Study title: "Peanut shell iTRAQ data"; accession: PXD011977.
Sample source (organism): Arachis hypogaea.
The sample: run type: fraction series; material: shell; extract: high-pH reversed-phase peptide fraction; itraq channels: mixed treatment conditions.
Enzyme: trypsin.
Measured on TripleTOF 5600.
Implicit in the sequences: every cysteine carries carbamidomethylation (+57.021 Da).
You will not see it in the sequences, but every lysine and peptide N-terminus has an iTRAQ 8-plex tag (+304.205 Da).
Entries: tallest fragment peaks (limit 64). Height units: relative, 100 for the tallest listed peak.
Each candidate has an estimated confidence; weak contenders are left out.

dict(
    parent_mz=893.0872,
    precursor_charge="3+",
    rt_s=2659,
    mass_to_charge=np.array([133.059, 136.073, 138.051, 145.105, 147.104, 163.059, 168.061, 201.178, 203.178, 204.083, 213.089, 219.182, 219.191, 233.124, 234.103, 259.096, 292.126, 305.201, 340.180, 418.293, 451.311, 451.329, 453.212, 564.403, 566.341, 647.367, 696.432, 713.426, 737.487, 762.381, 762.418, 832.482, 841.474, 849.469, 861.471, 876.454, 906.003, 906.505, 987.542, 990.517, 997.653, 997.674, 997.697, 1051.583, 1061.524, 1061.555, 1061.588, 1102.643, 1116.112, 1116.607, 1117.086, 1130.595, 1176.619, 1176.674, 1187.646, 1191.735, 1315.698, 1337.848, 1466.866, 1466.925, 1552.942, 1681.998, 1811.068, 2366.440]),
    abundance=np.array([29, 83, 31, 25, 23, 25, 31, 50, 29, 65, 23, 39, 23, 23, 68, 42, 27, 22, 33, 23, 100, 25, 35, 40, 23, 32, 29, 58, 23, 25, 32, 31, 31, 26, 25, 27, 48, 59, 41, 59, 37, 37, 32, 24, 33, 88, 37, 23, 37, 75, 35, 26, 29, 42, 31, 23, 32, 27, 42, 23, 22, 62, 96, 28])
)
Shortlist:
1. INDDVEAPYGYMEYFDK: favoured, 65%
2. LNDDVEAPYGYMEYFDK: outside chance, 30%
Observed mass: 2676.240 Da
Assigned peaks (top candidate): 451.311 = y1 | 1061.555 = b7 | 136.073 = imm Y | 990.517 = b6 | 713.426 = y3 | 647.367 = b3 | 762.381 = b4 | 861.471 = b5 | 418.293 = b1 | 566.341 = y2